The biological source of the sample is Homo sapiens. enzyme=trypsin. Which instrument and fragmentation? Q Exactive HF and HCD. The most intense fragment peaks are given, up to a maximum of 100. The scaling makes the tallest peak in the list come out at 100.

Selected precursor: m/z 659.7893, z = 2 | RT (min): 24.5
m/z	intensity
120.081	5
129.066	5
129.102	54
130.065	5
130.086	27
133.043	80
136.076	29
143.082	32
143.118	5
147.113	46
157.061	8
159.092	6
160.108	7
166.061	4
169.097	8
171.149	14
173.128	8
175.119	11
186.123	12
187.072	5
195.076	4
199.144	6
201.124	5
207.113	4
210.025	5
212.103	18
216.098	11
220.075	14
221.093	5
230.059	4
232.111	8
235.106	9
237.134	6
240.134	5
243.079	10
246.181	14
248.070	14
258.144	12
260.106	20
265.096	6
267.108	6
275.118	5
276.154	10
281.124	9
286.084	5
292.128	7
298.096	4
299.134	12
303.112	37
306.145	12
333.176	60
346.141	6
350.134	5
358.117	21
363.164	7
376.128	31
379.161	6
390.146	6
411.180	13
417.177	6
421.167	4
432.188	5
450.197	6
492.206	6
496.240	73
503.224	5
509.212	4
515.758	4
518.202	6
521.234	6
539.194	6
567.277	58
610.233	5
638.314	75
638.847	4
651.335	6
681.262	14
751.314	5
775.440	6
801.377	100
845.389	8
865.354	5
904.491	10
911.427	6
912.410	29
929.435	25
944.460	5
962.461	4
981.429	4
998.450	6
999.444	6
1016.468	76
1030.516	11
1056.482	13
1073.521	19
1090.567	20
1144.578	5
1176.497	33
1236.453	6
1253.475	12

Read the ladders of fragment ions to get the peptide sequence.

At charge 2+, a precursor m/z of 659.7893 gives a neutral mass of 1317.564 Da.

Reading from the C-terminal end, the y series starts at water plus a proton (19.018):
y1 147.113: +128.095 = K
y2 276.154: +129.041 = E
y3 333.176: +57.022 = G
y4 496.240: +163.064 = Y
y5 567.277: +71.037 = A
y6 638.314: +71.037 = A
y7 801.377: +163.063 = Y
y8 929.435: +128.058 = Q
y9 1016.468: +87.033 = S
y10 1176.497: +160.029 = C(+57.02)
Remaining mass between the last y ion and MH+: 142.07 = maybe A + A

b series | from N-terminus | start H+ (1.007):
b ion 143.082: +142.075 = maybe A + A
b ion 303.112: +160.030 = C(+57.02)
b ion 390.146: +87.034 = S
b ion 518.202: +128.056 = Q
b ion 681.262: +163.060 = Y

These singly charged ions give only part of the sequence: <gap 142.075>C[Carbamidomethyl]SQYAAYGEK.

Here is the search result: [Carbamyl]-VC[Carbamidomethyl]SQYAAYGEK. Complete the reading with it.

142.075: [Carbamyl]-V, 142.074 by calculation
Whole peptide: calculated 1317.566 Da, measured 1317.564.

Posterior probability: 85%
Peak annotations: y1-H2O 129.102; y1-NH3 130.086; immonium C(cam) 133.043; immonium Y 136.076; b1 143.082; y1 147.113; int GE 187.072; int YA-CO 207.113; int SQ 216.098; int C[Carbamidomethyl]S-CO 220.075; int YG 221.093; int C[Carbamidomethyl]S-H2O 230.059; int YA 235.106; int C[Carbamidomethyl]S 248.070; y2-H2O 258.144; a2 275.118; y2 276.154; int QY 292.128; b2 303.112; int YAA 306.145; y3 333.176; int YGE 350.134; int C[Carbamidomethyl]SQ-H2O 358.117; int QYA 363.164; int C[Carbamidomethyl]SQ 376.128; int SQY 379.161; b3 390.146; int SQYA 450.197; y4 496.240; b4 518.202; int C[Carbamidomethyl]SQY 539.194; y5 567.277; y6 638.314; b5 681.262; y7 801.377; y8-H2O 911.427; y8-NH3 912.410; y8 929.435; y9-H2O 998.450; y9-NH3 999.444; y9 1016.468; y10 1176.497